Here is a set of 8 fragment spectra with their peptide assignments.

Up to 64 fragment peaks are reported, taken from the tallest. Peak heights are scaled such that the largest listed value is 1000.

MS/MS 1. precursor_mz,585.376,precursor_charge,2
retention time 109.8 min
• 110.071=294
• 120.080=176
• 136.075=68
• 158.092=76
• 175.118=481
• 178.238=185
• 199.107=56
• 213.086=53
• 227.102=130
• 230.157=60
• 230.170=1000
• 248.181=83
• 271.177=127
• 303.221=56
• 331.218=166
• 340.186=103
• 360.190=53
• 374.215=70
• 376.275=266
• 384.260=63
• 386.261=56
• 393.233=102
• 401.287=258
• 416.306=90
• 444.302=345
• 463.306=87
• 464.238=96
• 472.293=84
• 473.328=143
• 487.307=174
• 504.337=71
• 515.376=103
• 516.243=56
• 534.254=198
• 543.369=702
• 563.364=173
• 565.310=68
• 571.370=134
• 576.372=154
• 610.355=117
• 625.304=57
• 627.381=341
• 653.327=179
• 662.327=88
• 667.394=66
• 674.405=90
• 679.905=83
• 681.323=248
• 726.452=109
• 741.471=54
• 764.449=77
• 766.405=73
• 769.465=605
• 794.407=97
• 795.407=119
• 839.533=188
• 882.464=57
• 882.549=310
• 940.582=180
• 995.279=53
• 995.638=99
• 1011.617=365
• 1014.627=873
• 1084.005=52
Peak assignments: y1 (175.118); y3 (401.287); y5 (627.381); y6 (726.452); y7 (839.533); b1 (331.218); b2 (444.302); b3 (543.369); b5 (769.465); b6 (882.549); b7 (995.638); y1-NH3 (158.092); y2-NH3 (271.177); y3-NH3 (384.260); y5-NH3 (610.355); a1 (303.221); a2 (416.306); a3 (515.376); a5 (741.471); precursor-H2O++ (576.372); internal PEL (340.186); cleaved tag (230.170)
Best hit: [TMT6plex]-TLVPELIR
Reliability: high
Calculated monoisotopic mass: 1168.7382 Da; Cleavages seen: 6 of 7; Protein match: Methylmalonyl-CoA mutase, mitochondrial (MMUT, A0ABI7YG47); Location: 680-687; Stretches of unproven order: P4-E5

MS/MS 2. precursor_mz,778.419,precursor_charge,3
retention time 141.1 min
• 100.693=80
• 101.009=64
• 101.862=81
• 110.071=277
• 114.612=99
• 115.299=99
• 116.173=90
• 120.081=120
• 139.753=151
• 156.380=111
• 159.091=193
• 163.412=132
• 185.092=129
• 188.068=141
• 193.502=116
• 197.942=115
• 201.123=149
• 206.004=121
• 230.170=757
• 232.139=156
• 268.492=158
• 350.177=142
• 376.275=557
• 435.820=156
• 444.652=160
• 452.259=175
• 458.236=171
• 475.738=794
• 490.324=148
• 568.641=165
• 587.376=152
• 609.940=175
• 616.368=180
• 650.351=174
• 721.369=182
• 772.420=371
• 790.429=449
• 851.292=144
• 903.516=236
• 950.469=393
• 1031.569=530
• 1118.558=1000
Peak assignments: y2 (232.139); y4 (458.236); y7++ (350.177); y10 (950.469); y10++ (475.738); y12 (1118.558); y16++ (772.420); b3 (616.368); b5 (790.429); b6 (903.516); b7 (1031.569); internal SP (185.092); internal SL (201.123); imm(W) (159.091); cleaved tag (230.170)
Best hit: [TMT6plex]-SLWSSLQLAPAPPGPGSPEGR
Reliability: fairly high
Calculated monoisotopic mass: 2332.2378 Da; Cleavages seen: 9 of 20; Protein match: ADP dependent glucokinase (ADPGK, A0ABI7ZV56); Location: 34-54; Stretches of unproven order: S1-W3, L8-A9, P10-A11, P12-G14, P15-S17, P18-E19, G20-R21

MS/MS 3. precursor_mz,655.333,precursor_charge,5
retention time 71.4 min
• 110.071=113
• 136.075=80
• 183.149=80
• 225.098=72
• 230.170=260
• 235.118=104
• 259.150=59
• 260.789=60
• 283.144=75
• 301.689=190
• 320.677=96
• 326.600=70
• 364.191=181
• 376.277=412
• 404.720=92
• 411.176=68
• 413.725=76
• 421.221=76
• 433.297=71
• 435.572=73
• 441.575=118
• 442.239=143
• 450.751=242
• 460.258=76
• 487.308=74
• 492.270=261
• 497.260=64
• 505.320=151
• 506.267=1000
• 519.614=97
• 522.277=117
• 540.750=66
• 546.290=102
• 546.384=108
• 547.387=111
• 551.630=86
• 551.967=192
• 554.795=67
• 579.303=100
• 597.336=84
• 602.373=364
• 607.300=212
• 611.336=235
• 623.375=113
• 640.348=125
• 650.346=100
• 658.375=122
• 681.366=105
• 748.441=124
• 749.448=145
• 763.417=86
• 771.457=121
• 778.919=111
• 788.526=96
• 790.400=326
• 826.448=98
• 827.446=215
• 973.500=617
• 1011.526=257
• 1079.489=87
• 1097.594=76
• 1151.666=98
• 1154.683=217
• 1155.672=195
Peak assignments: y1 (376.277); y2 (505.320); y3 (602.373); y3++ (301.689); y6 (973.500); y11++ (790.400); b3 (640.348); b3++ (320.677); b4++ (364.191); b5 (826.448); b5++ (413.725); b6++ (442.239); b7 (1011.526); b7++ (506.267); b8++ (554.795); b9++ (611.336); y2-H2O (487.308); b5-H2O++ (404.720); b7-H2O++ (497.260); b11-H2O++ (681.366); internal HS (225.098); internal SHW (411.176); internal PVSH (421.221); internal PVSHW (607.300); imm(H) (110.071); cleaved tag (230.170)
Best hit: [TMT6plex]-C[Carbamidomethyl]LHSVGQPLTGQGEPVSHWPC[Carbamidomethyl]NPEK[TMT6plex]
Reliability: high
Calculated monoisotopic mass: 3271.6272 Da; Cleavages seen: 12 of 24; Protein match: phosphoenolpyruvate carboxykinase (GTP) (PCK2, A0ABI7ZXR9); Location: 210-234; Stretches of unproven order: C1-H3, T10-E14, P15-W19, P20-N22

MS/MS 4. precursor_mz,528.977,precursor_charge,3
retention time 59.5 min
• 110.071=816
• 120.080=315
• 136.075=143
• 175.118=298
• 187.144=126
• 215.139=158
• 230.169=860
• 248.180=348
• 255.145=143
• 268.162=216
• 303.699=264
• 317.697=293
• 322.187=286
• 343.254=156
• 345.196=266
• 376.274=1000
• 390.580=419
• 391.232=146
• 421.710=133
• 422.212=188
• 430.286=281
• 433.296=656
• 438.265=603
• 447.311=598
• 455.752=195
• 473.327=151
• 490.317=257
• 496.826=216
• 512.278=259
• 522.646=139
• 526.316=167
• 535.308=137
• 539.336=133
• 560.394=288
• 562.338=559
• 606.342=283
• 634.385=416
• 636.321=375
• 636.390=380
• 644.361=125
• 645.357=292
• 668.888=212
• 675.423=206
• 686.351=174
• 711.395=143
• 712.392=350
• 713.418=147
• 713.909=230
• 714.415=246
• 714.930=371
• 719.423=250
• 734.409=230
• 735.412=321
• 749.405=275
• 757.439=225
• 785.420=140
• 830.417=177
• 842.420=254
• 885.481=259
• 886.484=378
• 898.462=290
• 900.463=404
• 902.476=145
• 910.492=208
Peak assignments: y1 (376.274); y2 (433.296); y3 (562.338); y4 (675.423); b2 (438.265); b3++ (268.162); b4 (634.385); b4++ (317.697); b5++ (391.232); b6 (910.492); b6++ (455.752); imm(H) (110.071); imm(F) (120.080); cleaved tag (230.169)
Best hit: [TMT6plex]-HAPVFELEGK[TMT6plex]
Reliability: high
Calculated monoisotopic mass: 1583.9077 Da; Cleavages seen: 8 of 9; Protein match: Adenylyl cyclase-associated protein (CAP2, A0ABI7YY55); Location: 437-446; Stretches of unproven order: H1-A2

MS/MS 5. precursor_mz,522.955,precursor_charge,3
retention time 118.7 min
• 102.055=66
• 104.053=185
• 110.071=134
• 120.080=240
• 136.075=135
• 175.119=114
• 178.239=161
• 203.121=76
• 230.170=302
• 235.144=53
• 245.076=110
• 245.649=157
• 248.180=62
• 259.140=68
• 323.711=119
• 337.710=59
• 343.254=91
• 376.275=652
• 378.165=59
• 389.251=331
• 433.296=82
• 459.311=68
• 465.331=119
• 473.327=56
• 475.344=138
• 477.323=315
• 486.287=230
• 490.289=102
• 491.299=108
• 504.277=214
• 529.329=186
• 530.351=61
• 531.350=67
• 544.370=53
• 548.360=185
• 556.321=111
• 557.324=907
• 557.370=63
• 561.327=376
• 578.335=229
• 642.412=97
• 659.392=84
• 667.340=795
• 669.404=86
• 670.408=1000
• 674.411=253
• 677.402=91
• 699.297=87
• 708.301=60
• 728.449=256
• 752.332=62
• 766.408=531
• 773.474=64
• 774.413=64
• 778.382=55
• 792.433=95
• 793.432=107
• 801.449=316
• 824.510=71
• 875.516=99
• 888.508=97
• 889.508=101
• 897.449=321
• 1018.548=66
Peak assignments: y1 (175.119); y3 (389.251); y4 (504.277); y5 (667.340); y6 (766.408); y7 (897.449); b4 (486.287); b5 (557.324); b6 (670.408); b7 (801.449); y2-NH3 (259.140); a5 (529.329); a6 (642.412); internal VYD (378.165); imm(M) (104.053); imm(Y) (136.075); cleaved tag (230.170)
Best hit: [TMT6plex]-GAAGALMVYDITR
Reliability: high
Calculated monoisotopic mass: 1565.8439 Da; Cleavages seen: 8 of 12; Stretches of unproven order: G1-G4, I11-T12

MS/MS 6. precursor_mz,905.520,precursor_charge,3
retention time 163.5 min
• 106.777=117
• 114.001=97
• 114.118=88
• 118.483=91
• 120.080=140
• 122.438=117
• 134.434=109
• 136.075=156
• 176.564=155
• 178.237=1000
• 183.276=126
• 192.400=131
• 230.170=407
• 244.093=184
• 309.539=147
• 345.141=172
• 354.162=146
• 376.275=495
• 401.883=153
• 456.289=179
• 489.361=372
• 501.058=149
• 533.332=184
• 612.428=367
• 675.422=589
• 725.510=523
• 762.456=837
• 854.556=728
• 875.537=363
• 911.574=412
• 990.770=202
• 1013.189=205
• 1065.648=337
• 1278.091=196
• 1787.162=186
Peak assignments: y1 (376.275); y2 (489.361); y4 (675.422); y5 (762.456); y6 (875.537); b4 (612.428); b5 (725.510); b6 (854.556); b7 (911.574); b9 (1065.648); internal QD (244.093); internal TQD (345.141); cleaved tag (230.170)
Best hit: [TMT6plex]-VLGLLEGPGMSLTQDVLSGELK[TMT6plex]
Reliability: fairly high
Calculated monoisotopic mass: 2713.5341 Da; Cleavages seen: 10 of 21; Protein match: Nondiscriminating glutamyl-tRNA synthetase EARS2, mitochondrial (EARS2, A0ABI7ZNQ8); Location: 449-470; Stretches of unproven order: V1-L4, P8-G9, M10-V16, G19-E20

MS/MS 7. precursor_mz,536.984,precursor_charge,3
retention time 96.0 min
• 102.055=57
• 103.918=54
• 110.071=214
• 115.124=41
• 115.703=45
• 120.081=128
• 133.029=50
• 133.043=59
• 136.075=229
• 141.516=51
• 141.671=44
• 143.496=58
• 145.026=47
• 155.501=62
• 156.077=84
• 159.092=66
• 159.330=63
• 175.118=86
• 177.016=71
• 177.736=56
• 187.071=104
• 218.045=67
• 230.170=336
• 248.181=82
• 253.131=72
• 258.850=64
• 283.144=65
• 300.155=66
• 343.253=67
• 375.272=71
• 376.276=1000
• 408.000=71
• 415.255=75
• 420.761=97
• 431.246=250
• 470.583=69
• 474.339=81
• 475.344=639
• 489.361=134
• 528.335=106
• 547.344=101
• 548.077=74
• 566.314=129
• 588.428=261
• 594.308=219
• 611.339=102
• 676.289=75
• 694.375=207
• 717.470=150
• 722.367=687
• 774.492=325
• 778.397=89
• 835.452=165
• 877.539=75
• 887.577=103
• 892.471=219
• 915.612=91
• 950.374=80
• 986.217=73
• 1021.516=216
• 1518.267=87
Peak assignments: y1 (376.276); y2 (475.344); y3 (588.428); y4 (717.470); y5 (774.492); y6 (887.577); b2 (431.246); b3 (594.308); b4 (722.367); b5 (835.452); b6 (892.471); b7 (1021.516); a3 (566.314); a4 (694.375); internal GE (187.071); internal LGE (300.155); imm(E) (102.055); imm(Y) (136.075); cleaved tag (230.170)
Best hit: [TMT6plex]-SNYQLGELVK[TMT6plex]
Reliability: high
Calculated monoisotopic mass: 1607.9289 Da; Cleavages seen: 8 of 9; Protein match: Importin N-terminal domain-containing protein (XPO7, A0ABI7Z9S0); Location: 340-349; Stretches of unproven order: S1-N2

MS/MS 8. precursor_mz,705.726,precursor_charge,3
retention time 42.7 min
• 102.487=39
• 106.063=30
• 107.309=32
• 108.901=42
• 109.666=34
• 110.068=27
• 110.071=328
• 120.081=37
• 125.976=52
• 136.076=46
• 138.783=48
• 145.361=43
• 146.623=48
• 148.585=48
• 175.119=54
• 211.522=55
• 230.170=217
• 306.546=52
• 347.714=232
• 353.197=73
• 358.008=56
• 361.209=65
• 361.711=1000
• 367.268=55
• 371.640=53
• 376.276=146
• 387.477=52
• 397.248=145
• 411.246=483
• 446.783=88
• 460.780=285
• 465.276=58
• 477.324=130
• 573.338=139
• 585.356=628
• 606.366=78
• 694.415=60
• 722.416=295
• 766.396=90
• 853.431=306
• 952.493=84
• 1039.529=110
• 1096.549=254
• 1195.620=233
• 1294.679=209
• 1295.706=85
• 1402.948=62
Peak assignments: y1 (376.276); y2 (477.324); y3 (606.366); y4 (766.396); y5 (853.431); y6 (952.493); y7 (1039.529); y8 (1096.549); y9 (1195.620); y10 (1294.679); b4 (585.356); b5 (722.416); b5++ (361.711); b6++ (411.246); b7++ (460.780); b5-NH3++ (353.197); b10-H2O++ (573.338); imm(H) (110.071); cleaved tag (230.170)
Best hit: [TMT6plex]-GLANHVVVGSVSC[Carbamidomethyl]ETK[TMT6plex]
Reliability: high
Calculated monoisotopic mass: 2114.1560 Da; Cleavages seen: 12 of 15; Protein match: FAM65 N-terminal domain-containing protein (RIPOR1, A0ABI7W882); Location: 337-352; Stretches of unproven order: G1-N4

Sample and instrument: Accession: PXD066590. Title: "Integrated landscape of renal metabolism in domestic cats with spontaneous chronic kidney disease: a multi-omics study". Source organism: Felis catus. Conditions of this sample: material: kidney medulla. Protein cleavage by trypsin. The spectra were recorded on Orbitrap Fusion Lumos.